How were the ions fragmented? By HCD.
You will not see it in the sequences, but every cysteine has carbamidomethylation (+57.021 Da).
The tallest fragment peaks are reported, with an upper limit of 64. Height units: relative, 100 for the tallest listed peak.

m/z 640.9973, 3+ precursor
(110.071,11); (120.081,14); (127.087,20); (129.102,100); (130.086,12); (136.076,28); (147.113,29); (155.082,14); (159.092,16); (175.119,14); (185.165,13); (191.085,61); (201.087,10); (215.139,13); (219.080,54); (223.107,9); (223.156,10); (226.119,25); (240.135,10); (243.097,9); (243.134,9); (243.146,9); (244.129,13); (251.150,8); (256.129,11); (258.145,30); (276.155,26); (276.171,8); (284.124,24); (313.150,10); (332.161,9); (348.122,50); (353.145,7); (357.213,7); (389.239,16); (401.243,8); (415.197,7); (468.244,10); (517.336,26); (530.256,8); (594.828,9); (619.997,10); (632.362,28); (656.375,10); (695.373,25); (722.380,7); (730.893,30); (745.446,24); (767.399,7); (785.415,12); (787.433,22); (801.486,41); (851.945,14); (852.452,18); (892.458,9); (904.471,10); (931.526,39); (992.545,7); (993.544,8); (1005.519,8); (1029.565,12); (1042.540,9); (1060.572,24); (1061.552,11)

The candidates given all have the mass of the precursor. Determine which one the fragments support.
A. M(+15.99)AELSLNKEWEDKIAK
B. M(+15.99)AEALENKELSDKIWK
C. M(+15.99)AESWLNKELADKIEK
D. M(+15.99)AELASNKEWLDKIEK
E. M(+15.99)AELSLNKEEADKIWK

D fits best. For the b and y ions, the match counts are 6 for A, 6 for B, 9 for C, 13 for D and 6 for E.

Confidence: confident
Peaks accounted for: 129.10 y1-18, 130.09 y1-17, 147.11 y1, 155.08 b2-64, 159.09 imm. W, 191.09 a2, 201.09 int. AE, 215.14 int. EL-28, 219.08 b2, 243.13 int. EL, 243.15 int. NK, 244.13 int. DK, 258.15 y2-18, 276.16 y2, 284.12 b3-64, 348.12 b3, 357.21 int. LDK, 389.24 y3, 415.20 int. WLD, 468.24 b5-64, 517.34 y4, 632.36 y5, 695.37 y11^2, 722.38 y12-17^2, 730.89 y12^2, 745.45 y6, 787.43 y13^2, 931.53 y7, 1060.57 y8